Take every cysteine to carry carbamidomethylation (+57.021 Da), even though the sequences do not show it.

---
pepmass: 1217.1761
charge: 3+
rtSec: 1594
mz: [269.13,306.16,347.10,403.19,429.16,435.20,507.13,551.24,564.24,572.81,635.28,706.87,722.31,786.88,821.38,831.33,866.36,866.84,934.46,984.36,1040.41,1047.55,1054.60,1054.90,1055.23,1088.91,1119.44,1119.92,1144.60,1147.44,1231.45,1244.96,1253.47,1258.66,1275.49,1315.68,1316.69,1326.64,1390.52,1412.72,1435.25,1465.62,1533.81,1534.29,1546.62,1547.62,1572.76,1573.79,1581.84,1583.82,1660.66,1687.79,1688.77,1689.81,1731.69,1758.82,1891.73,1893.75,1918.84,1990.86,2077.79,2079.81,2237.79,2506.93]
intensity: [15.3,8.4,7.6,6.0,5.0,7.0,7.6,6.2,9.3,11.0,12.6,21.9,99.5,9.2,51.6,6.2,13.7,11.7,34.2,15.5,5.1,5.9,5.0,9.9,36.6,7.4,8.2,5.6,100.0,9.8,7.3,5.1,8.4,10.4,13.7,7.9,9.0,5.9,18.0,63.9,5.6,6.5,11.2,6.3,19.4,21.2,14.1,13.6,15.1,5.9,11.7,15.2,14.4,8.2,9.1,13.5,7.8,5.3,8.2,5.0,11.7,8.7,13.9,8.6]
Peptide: YCARCGSEYQDGVNACADCPGNPLLVSAEEMR
Confidence in the match: high, 99%
Lower-ranked matches: none
Chemical formula: C147H229N45O54S5
Calculated mass: 3648.5160 Da
Precursor error: -2.6 ppm
Share of listed intensity explained: 77%
Backbone bonds with an ion: 23 of 31
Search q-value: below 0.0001
Protein match: DUF2007 domain-containing protein (BHS09_26005, A0AAE6G3S0)
Observed mass: 3648.506 Da
Order not fixed by the main ion series: Y1-R4, C5-E8, G12-V13, M31-R32
Ions assigned: 306.16 is y_2, 435.20 is y_3, 564.24 is y_4, 635.28 is y_5, 722.31 is y_6, 821.38 is y_7, 934.46 is y_8, 1047.55 is y_9, 1144.60 is y_10, 572.81 is y_10^2, 1258.66 is y_11, 1315.68 is y_12, 1412.72 is y_13, 706.87 is y_13^2, 1572.76 is y_14, 786.88 is y_14^2, 1687.79 is y_15, 1758.82 is y_16, 1918.84 is y_17, 551.24 is b_4, 984.36 is b_8, 1147.44 is b_9, 1275.49 is b_10, 1390.52 is b_11, 1546.62 is b_13, 1660.66 is b_14, 1731.69 is b_15, 866.36 is b_15^2, 1891.73 is b_16, 2077.79 is b_18, 2237.79 is b_19, 1253.47 is b_22^2, 1244.96 is b_22-NH3^2, 1119.44 is a_9, 269.13 is int(PGN), 347.10 is int(CAD), 429.16 is int(CPGN), 507.13 is int(CADC), 1316.69 is y_12+i, 1547.62 is b_13+i

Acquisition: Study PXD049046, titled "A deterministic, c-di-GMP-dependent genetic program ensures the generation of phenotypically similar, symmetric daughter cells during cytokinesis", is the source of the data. The sample is from Myxococcus xanthus. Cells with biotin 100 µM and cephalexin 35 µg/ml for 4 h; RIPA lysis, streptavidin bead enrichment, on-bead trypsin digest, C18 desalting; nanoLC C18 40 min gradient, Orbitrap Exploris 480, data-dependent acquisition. Experimental condition: material: cells; treatment: biotin 100 µM and cephalexin 35 µg/ml; time: 4 h; medium: 1% CTT liquid medium; extract: streptavidin enrichment of biotinylated proteins, on-bead tryptic digest. The peptides result from digestion with trypsin. Instrument: Orbitrap Exploris 480 (fragmentation by HCD).